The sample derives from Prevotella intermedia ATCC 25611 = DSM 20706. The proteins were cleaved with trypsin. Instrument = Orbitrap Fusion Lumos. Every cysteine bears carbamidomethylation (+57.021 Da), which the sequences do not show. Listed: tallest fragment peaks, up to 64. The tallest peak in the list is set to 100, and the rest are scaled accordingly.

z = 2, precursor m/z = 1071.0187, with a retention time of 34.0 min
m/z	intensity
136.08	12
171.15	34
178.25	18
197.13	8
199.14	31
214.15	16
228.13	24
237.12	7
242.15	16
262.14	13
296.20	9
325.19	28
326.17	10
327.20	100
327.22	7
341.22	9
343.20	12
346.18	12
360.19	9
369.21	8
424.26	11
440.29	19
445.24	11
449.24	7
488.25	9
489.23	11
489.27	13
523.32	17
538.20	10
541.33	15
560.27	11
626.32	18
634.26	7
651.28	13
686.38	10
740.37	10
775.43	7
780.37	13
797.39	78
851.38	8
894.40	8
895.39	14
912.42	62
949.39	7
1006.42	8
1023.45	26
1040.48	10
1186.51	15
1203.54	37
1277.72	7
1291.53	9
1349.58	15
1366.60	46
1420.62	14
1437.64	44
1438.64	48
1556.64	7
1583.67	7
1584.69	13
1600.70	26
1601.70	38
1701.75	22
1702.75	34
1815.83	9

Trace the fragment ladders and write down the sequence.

Precursor neutral mass is 2140.023 Da (m/z 1071.0187, charge state 2+).

From a start of water plus a proton (19.018), the y ions read from the C-terminal end:
y2 262.14: +243.12 = maybe D + K, or R + S; order not shown
y4 489.27: +227.13 = maybe A + R, or L/I + N, or Q + V; order not shown
y5 626.32: +137.05 = H
y6 740.37: +114.05 = N
y7 797.39: +57.02 = G
y8 912.42: +115.03 = maybe D
y9 1040.48: +128.06 = Q
y10 1203.54: +163.06 = Y
y11 1366.60: +163.06 = Y
y12 1437.64: +71.04 = A
y13 1600.70: +163.06 = Y
y14 1701.75: +101.05 = T
From the last y ion to the intact peptide (MH+): 439.28 = a gap, not read here

Stepping through the b ions from the N-terminus, beginning from a proton (1.007):
b2 199.14: +198.13 = maybe V + V
b3 327.20: +128.06 = Q
b4 440.29: +113.09 = L/I
b5 541.33: +101.04 = T
b7 775.43: +234.10 = maybe A + Y, or F + S, or H + P; order not shown

That gives [198.13 Da]QLTYAYYQ[115.03 Da]GNH[227.13 Da][243.12 Da]; these steps do not settle the rest. Each L may be isoleucine.

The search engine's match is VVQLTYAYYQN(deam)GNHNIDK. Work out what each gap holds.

198.13 = VV (calculated 198.137)
115.03 = N(deam) (calculated 115.027)
227.13 = NI (calculated 227.127)
243.12 = DK (calculated 243.122)
The peptide's calculated mass is 2140.023 Da.

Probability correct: 99%
Marked peaks: 262.14: y2 | 489.27: y4 | 626.32: y5 | 740.37: y6 | 797.39: y7 | 912.42: y8 | 1040.48: y9 | 1203.54: y10 | 1366.60: y11 | 1437.64: y12 | 1600.70: y13 | 1701.75: y14 | 851.38: y14^2 | 199.14: b2 | 327.20: b3 | 440.29: b4 | 541.33: b5 | 775.43: b7 | 780.37: y7-17 | 894.40: y8-18 | 895.39: y8-17 | 1023.45: y9-17 | 1186.51: y10-17 | 1349.58: y11-17 | 1420.62: y12-17 | 1583.67: y13-17 | 523.32: b5-18 | 686.38: b6-18 | 171.15: a2 | 214.15: int QL-28 | 228.13: int VQ | 242.15: int QL | 325.19: int QLT-18 | 341.22: int VQL | 343.20: int QLT | 449.24: int LTYA | 136.08: Imm-Y | 1438.64: y12 iso1 | 1601.70: y13 iso1 | 1702.75: y14 iso1